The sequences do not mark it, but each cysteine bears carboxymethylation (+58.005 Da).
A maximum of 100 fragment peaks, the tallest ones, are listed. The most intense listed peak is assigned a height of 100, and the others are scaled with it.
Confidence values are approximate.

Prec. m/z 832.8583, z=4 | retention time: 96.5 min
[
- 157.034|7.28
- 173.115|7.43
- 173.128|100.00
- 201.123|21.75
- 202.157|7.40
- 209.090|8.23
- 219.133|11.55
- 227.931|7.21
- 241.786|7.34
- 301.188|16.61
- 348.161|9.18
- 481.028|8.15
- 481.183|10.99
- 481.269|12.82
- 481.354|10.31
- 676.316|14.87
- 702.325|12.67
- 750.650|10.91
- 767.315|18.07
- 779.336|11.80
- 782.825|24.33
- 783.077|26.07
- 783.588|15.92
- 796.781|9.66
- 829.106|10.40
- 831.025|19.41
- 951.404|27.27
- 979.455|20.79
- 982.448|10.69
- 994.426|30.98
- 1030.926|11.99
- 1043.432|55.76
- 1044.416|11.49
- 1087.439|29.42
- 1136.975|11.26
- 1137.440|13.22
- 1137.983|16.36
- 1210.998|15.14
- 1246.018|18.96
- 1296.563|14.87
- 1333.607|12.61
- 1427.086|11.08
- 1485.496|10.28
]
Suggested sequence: TVM[Oxidation]EN[Deamidated]FVAFVDKCCAADDKEACFAVEGPK
Match confidence: likely, 70%
Next best: TVM[Oxidation]ENFVAFVDKCCAADDKEACFAVEGPK as its M+1 isotope, long shot, 15%
Deamidation and a 13C precursor both add about 1 Da.
From protein: Albumin (ALB, P02769)
Location: 569-597
Peak identities, taking the likeliest candidate:
a2: 173.128
b2: 201.123
y3: 301.188
b3: 348.161
y12²⁺: 676.316
y27⁴⁺: 782.825
y27⁴⁺+i: 783.077
y22³⁺: 831.025
y25³⁺: 951.404
y9: 979.455
y26³⁺: 994.426
y27³⁺: 1043.432
y19²⁺: 1087.439
y20²⁺: 1136.975
b21²⁺: 1210.998
y22²⁺: 1246.018
y12-H2O: 1333.607

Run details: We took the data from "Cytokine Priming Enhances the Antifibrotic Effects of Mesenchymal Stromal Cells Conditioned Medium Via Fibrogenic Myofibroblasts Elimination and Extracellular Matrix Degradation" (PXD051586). Sample organism: Homo sapiens. Recorded for this sample: strain: adipose-derived mesenchymal stromal cells; material: conditioned medium; treatment: none (resting); extract: proteins retained on 3 kDa filter. The digest was prepared with trypsin. Instrument: Orbitrap Fusion.